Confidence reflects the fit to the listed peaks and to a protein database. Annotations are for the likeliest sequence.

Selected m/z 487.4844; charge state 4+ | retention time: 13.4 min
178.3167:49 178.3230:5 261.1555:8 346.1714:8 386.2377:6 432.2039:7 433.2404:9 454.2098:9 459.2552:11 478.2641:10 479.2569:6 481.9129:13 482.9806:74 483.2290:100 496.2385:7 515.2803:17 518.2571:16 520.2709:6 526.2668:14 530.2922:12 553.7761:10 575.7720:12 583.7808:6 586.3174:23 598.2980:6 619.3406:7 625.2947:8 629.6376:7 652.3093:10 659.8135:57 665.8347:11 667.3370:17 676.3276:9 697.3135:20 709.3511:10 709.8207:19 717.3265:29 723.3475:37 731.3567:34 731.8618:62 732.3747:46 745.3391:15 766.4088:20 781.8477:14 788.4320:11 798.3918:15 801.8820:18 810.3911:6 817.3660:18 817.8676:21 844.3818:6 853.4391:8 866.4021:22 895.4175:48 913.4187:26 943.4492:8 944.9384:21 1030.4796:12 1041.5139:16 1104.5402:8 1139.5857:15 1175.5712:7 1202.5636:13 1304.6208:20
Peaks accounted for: 346.1714 is c3 | 386.2377 is z3 | 454.2098 is z7^2 | 459.2552 is c4 | 482.9806 is prec-H2O^4 | 483.2290 is prec-NH3^4 | 496.2385 is b5-NH3 | 515.2803 is z4 | 518.2571 is z8^2 | 526.2668 is y8^2 | 530.2922 is c5 | 575.7720 is z9^2 | 583.7808 is y9^2 | 652.3093 is y10^2 | 659.8135 is c11^2 | 709.8207 is z11^2 | 717.3265 is c12^2 | 745.3391 is z12^2 | 781.8477 is c13^2 | 798.3918 is c7 | 801.8820 is z13^2 | 817.3660 is c14^2 | 817.8676 is c14^2+i | 866.4021 is z14^2 | 895.4175 is c15^2 | 913.4187 is c8 | 1041.5139 is c9
Candidate sequences:
1. QAEIAMHDKNYDEARR [possible]
2. QAELAMHDKNYDEARR [possible]
The sequence fits with Ile and with Leu.

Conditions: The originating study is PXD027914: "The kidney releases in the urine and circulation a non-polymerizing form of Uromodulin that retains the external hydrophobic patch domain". Experimental condition: organism: Homo sapiens; method: Orbitrap Fusion Lumos, trypsin digest, EThcD. Digested with trypsin. Fragmentation was done with EThcD.